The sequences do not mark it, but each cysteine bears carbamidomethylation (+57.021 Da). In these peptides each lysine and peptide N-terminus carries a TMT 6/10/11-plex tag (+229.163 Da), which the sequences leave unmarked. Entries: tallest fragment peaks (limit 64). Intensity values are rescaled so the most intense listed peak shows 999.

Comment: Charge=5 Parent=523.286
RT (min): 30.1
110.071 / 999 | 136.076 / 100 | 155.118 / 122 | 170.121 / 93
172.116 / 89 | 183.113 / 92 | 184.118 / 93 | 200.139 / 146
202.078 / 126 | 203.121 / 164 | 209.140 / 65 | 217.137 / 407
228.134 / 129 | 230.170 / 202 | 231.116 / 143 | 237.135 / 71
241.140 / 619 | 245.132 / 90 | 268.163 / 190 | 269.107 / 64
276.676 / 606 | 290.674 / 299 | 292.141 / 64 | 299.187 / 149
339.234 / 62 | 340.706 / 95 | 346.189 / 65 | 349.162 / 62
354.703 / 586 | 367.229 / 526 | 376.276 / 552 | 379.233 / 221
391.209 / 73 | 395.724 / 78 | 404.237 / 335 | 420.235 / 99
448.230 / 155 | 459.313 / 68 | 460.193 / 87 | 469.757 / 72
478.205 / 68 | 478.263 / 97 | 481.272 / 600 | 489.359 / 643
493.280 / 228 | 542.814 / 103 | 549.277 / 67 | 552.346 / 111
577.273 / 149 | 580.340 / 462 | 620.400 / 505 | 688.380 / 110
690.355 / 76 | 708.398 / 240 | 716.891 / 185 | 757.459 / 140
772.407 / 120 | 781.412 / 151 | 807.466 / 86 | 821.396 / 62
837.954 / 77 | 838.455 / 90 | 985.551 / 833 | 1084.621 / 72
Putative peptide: HNVQVMIEGPGHVPMHMIK, very high
Modifications: only the fixed ones; Formula: C110[13C]8H192N30[15N]2O28S3; Calculated monoisotopic mass: 2611.3955 Da; Bonds covered: 15 of 18; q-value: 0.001; Neutral mass: 2611.394 Da
Labelled peaks:
ion	m/z
imm(H)	110.071
b1++	184.118
internal-VQ-CO	200.139
internal-VM-CO	203.121
internal-HV-CO	209.140
internal-MI-CO	217.137
internal-VQ	228.134
intact tag	230.170
internal-VM	231.116
internal-HV	237.135
b2++	241.140
internal-MI	245.132
internal-MH	269.107
b3++	290.674
internal-PGH	292.141
a1	339.234
b4-NH3++	346.189
internal-GPGH	349.162
b4++	354.703
b1	367.229
y1	376.276
y4++	379.233
internal-PGHV	391.209
b5-NH3++	395.724
b5++	404.237
b6++	469.757
y11+++	478.263
b2	481.272
y2	489.359
y6++	493.280
y7++	542.814
a3	552.346
b3	580.340
y3	620.400
y10++	688.380
b4	708.398
y11++	716.891
y4	757.459
y12-H2O++	772.407
y12++	781.412
b5	807.466
y13++	837.954
y13++ 13C	838.455
y6	985.551
y7	1084.621

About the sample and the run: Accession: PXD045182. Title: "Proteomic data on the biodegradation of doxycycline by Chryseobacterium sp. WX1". The sample was prepared from Chryseobacterium sp. P567. Conditions of this sample: strain: WX1; material: cells; time: 24 h; medium: doxycycline degradation medium. Cleaved with trypsin. The instrument in this experiment was Orbitrap Exploris 480; ions were fragmented by HCD.